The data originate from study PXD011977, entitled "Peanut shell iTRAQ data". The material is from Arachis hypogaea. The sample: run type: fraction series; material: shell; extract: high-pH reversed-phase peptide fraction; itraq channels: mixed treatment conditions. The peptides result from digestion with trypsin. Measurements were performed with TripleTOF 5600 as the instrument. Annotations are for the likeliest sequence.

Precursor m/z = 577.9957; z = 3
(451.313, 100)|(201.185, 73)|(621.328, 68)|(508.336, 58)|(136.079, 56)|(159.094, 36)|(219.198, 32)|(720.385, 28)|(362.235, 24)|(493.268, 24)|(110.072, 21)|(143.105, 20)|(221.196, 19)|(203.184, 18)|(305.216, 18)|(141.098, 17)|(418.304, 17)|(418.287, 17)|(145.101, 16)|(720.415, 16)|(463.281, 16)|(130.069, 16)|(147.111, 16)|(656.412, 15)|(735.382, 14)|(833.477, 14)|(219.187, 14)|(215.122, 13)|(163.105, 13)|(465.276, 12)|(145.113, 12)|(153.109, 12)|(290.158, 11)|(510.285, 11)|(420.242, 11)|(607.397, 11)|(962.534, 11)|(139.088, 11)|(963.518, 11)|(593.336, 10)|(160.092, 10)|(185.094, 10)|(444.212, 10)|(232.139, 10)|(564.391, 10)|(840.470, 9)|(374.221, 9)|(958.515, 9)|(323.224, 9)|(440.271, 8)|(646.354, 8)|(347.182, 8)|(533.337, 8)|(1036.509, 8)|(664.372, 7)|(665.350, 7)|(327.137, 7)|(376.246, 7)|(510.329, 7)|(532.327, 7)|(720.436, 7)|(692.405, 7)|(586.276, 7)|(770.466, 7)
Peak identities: {"451.313": "y1 +K(itraq8)", "508.336": "y2 +G", "607.397": "y3 +V", "770.466": "y4 +Y", "362.235": "b1 +(itraq8)-G", "493.268": "b2 +M", "621.328": "b3 +Q", "720.415": "b4 +V", "833.477": "b5 +L", "962.534": "b6 +E", "465.276": "a2", "593.336": "a3", "692.405": "a4"}
Possible sequences:
* (itraq8)-GMQVLEYVGK(itraq8) (firm)
Calculated monoisotopic mass: 1730.9851 Da | Intensity explained: 32% | Cleavages seen: 9 of 9 | Residues whose order the peaks leave open: none